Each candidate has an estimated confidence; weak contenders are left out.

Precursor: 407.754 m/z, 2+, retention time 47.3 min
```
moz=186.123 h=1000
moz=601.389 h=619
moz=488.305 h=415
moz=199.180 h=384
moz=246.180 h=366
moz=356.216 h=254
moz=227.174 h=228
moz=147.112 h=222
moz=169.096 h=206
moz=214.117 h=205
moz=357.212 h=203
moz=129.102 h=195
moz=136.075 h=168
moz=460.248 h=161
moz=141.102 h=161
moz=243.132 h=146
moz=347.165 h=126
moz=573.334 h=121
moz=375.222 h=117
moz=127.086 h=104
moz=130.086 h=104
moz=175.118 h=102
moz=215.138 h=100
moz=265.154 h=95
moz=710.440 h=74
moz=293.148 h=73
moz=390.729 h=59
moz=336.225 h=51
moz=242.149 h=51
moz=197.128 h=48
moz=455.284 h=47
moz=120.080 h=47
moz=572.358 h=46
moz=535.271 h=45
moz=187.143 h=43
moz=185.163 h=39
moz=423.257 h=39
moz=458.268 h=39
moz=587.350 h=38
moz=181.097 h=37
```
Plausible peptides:
1) NVILEVK - secure
Mods: none
Elemental formula: C37H67N9O11
Monoisotopic mass: 813.4960 Da
Intensity explained: 71%
Cleavages seen: 5 of 6
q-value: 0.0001
Fragment annotation: 129.102 y1-H2O; 130.086 y1-NH3; 147.112 y1; 186.123 a2; 199.180 int IL-CO; 214.117 b2; 215.138 int LE-CO; 227.174 int IL; 243.132 int LE; 246.180 y2; 356.216 int ILE; 357.212 y3-H2O; 375.222 y3; 423.257 b4-NH3; 455.284 int VILE; 488.305 y4; 601.389 y5

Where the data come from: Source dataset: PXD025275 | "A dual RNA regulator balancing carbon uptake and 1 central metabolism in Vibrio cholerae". In terms of species, the sample is from Vibrio cholerae O1 biovar El Tor str. N16961. The sample: material: cell lysate immunoprecipitate; genotype: wild type with SPA-tagged vcdP over-expression plasmid; treatment: anti-FLAG pull-down; medium: LB; time: mid-log phase. The digesting enzyme was trypsin. Fragmentation: HCD; instrument: Q Exactive Plus.